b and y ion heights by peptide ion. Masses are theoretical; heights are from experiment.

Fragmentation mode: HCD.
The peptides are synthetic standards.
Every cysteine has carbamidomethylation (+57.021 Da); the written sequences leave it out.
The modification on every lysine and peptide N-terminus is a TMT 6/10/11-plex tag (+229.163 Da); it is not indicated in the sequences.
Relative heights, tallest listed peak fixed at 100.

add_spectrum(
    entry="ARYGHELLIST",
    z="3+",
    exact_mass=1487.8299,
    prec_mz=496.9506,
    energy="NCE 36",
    productMz=[472.251,528.793,585.335,407.730,120.066,207.098,943.495,641.877,1056.579,677.393,1169.663,685.393,814.452],
    intensity=[100,98,48,17,15,10,6,3,3,2,2,1,1],
    ion=["b(6)++","b(7)++","b(8)++","b(5)++","y(1)+","y(2)+","b(6)+","b(9)++","b(7)+","b(4)+","b(8)+","b(10)++","b(5)+"]
)

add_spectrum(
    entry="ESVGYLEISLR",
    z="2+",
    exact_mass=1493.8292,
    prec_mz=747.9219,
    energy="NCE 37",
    productMz=[1007.525,765.398,1136.631,175.119,878.482,488.319,950.531,359.213,602.335,446.245,545.313,1049.599,1120.609,1207.641,730.446,288.203,893.509,375.235,617.362],
    intensity=[100,80,64,57,51,45,45,36,36,32,22,20,16,16,11,9,9,8,8],
    ion=["b(7)+","b(5)+","y(10)+","y(1)+","b(6)+","y(4)+","y(8)+","b(1)+","b(4)+","b(2)+","b(3)+","y(9)+","b(8)+","b(9)+","y(6)+","y(2)+","y(7)+","y(3)+","y(5)+"]
)

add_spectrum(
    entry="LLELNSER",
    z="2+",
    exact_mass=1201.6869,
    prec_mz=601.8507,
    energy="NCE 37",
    productMz=[175.119,585.381,860.447,343.254,618.321,698.465,812.508,456.338,1028.583,747.363,899.540,391.194,505.237,304.162],
    intensity=[100,99,61,55,45,44,40,36,34,23,20,9,8,7],
    ion=["y(1)+","b(3)+","y(7)+","b(1)+","y(5)+","b(4)+","b(5)+","b(2)+","b(7)+","y(6)+","b(6)+","y(3)+","y(4)+","y(2)+"]
)

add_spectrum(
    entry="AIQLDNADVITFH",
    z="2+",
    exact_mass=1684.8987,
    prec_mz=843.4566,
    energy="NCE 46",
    productMz=[156.077,542.350,301.207,414.291,770.461,1070.568,655.434,303.145,884.504,404.193,955.541],
    intensity=[100,63,50,44,27,21,13,12,9,3,3],
    ion=["y(1)+","b(3)+","b(1)+","b(2)+","b(5)+","b(8)+","b(4)+","y(2)+","b(6)+","y(3)+","b(7)+"]
)

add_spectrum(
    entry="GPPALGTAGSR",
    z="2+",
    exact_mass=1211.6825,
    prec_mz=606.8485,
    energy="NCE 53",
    productMz=[287.192,552.334,175.119,384.244,548.279,390.210,722.440,665.418,829.453,661.363,732.400,262.151,319.172,481.297,491.257,926.505,823.488],
    intensity=[100,88,58,42,16,15,14,13,12,11,10,9,9,7,5,4,2],
    ion=["b(1)+","b(4)+","y(1)+","b(2)+","y(6)+","y(4)+","b(6)+","b(5)+","y(9)+","y(7)+","y(8)+","y(2)+","y(3)+","b(3)+","y(5)+","y(10)+","b(7)+"]
)

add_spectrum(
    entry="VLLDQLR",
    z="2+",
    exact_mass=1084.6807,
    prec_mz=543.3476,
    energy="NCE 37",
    productMz=[670.434,416.262,175.119,798.492,442.323,329.239,757.457,555.407,911.576,644.373,531.289,288.203],
    intensity=[100,91,62,41,38,37,33,29,13,12,7,5],
    ion=["b(4)+","y(3)+","y(1)+","b(5)+","b(2)+","b(1)+","y(6)+","b(3)+","b(6)+","y(5)+","y(4)+","y(2)+"]
)

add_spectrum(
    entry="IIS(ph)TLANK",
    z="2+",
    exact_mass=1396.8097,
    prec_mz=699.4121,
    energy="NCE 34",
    productMz=[343.254,456.338,561.356,376.276,490.319,775.488,674.440,837.468,908.506],
    intensity=[100,45,40,31,31,23,15,2,1],
    ion=["b(1)+","b(2)+","y(3)+","y(1)+","y(2)+","y(5)+","y(4)+","b(5)+","b(6)+"]
)

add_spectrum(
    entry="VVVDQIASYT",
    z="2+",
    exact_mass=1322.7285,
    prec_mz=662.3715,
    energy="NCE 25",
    productMz=[770.461,283.129,883.545,954.582,642.402,527.375,1041.614,329.239,370.161,120.066,441.198],
    intensity=[100,54,29,27,22,19,18,8,8,6,6],
    ion=["b(5)+","y(2)+","b(6)+","b(7)+","b(4)+","b(3)+","b(8)+","b(1)+","y(3)+","y(1)+","y(4)+"]
)

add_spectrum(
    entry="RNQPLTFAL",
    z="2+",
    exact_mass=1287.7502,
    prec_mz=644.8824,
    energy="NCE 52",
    productMz=[363.216,500.314,132.102,386.271,628.373,419.758,203.139,725.426,838.510,939.557],
    intensity=[100,100,37,28,26,23,17,7,5,1],
    ion=["b(4)++","b(2)+","y(1)+","b(1)+","b(3)+","b(5)++","y(2)+","b(4)+","b(5)+","b(6)+"]
)

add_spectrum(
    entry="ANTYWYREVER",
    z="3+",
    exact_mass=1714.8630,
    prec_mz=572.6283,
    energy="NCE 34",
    productMz=[175.119,771.383,516.298,679.361,532.273,657.327,706.862,403.230,592.806,415.250,865.441,301.207,708.339,304.162,426.222,600.793,344.690,519.262,1028.504],
    intensity=[100,73,55,49,21,21,18,15,15,11,11,8,8,5,5,4,2,2,2],
    ion=["y(1)+","b(10)++","b(3)+","b(4)+","y(4)+","b(8)++","b(9)++","y(3)+","b(7)++","b(2)+","b(5)+","b(1)+","y(10)++","y(2)+","y(6)++","y(8)++","y(5)++","y(7)++","b(6)+"]
)